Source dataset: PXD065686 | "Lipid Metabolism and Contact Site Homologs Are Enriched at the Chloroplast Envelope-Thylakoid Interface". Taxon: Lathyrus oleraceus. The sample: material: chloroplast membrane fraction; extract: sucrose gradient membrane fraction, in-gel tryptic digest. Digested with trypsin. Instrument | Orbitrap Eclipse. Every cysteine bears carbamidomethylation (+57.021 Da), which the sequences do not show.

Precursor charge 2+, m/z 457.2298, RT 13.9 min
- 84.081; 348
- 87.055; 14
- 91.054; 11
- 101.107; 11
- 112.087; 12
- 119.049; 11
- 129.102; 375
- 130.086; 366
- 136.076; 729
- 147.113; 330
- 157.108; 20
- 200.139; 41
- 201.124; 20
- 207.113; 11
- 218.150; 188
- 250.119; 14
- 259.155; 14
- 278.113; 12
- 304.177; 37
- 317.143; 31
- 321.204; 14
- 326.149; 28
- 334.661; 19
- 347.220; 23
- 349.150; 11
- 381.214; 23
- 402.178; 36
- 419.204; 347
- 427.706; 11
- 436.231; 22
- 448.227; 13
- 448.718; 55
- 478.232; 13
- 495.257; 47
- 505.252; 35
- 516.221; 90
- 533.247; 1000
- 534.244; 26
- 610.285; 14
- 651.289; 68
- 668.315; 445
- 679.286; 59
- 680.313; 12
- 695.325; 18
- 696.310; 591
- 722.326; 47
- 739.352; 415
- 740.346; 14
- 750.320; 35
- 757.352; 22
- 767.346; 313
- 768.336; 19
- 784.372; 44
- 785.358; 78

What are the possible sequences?
1. RFDNYAK: almost certain

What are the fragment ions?
147.113 = y1; 218.150 = y2; 381.214 = y3; 495.257 = y4; 610.285 = y5; 757.352 = y6; 304.177 = b2; 419.204 = b3; 533.247 = b4; 696.310 = b5; 767.346 = b6; 129.102 = y1-H2O; 130.086 = y1-NH3; 200.139 = y2-H2O; 201.124 = y2-NH3; 478.232 = y4-NH3; 402.178 = b3-NH3; 516.221 = b4-NH3; 679.286 = b5-NH3; 750.320 = b6-NH3; 505.252 = a4; 668.315 = a5; 739.352 = a6; 448.227 = p-H2O²⁺; 448.718 = p-NH3²⁺; 250.119 = internal-NY-CO; 278.113 = internal-NY; 349.150 = internal-NYA; 84.081 = immonium K-NH3; 87.055 = immonium N; 101.107 = immonium K; 112.087 = immonium R-NH3; 136.076 = immonium Y

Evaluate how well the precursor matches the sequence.
The expected m/z is 457.2300, making the error -0.3 ppm.

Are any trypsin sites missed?
1, after R1.

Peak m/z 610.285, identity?
The peak at m/z 610.285 is y5: the last 5 residues (DNYAK), charge 1+.